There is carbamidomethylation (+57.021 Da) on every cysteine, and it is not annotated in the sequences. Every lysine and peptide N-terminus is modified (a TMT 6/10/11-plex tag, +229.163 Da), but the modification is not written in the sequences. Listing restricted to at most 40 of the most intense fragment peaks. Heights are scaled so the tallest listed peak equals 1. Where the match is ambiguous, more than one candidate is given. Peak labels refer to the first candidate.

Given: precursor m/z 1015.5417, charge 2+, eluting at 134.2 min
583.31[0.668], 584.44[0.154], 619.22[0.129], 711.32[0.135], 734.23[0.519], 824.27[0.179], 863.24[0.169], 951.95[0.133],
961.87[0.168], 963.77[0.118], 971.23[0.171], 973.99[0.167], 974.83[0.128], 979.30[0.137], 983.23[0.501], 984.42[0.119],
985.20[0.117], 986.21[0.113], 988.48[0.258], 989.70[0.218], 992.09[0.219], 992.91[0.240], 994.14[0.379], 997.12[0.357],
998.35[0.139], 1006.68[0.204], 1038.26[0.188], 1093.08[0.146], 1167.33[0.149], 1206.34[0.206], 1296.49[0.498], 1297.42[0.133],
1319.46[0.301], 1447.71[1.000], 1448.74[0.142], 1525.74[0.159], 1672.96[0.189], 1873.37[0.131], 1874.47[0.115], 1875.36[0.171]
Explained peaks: y5 at 583.31, y6 +Q at 711.32, y7 +L at 824.27, y9 +TL at 1038.26, y10 +E at 1167.33, y11 +E at 1296.49, y13 +ND at 1525.74, b3 +QFN at 619.22, b4 +D at 734.23, b5 +E at 863.24, b6 +E at 992.09, b7 +T at 1093.08, b8 +L at 1206.34, b9 +L at 1319.46, b10 +Q at 1447.71, prec-H2O^2 at 1006.68, y5 isotope at 584.44, y11 isotope at 1297.42, b10 isotope at 1448.74
Sequence: QFNDEETLLQPPLTR
Assignment confidence: 99%
Formula: C87[13C]4H145N22[15N]O29
Calculated monoisotopic mass: 2029.0683 Da
Cleavages seen: 9 of 14
From protein: Syntaxin-17 (STX17, P56962)
Organism: Homo sapiens

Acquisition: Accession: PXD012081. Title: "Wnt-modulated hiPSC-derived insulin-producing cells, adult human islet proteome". Species sampled: Homo sapiens. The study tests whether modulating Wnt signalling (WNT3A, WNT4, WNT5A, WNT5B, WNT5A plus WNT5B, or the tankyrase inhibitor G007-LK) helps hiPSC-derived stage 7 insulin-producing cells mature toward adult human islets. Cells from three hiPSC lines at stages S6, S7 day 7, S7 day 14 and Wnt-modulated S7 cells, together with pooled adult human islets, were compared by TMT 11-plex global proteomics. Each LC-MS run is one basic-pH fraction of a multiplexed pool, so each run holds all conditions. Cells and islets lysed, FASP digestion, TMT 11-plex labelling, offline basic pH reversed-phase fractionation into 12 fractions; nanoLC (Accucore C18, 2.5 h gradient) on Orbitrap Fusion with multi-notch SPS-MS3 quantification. Sample details: run type: fraction series; material: hiPSC-derived pancreatic endocrine cells and adult pancreatic islets (mixed in TMT pool); extract: basic pH reversed-phase peptide fraction. For digestion, trypsin was used. Mass spectrometer Orbitrap Fusion, fragmentation CID. MS2 resolution: low (0.5 m/z tolerance).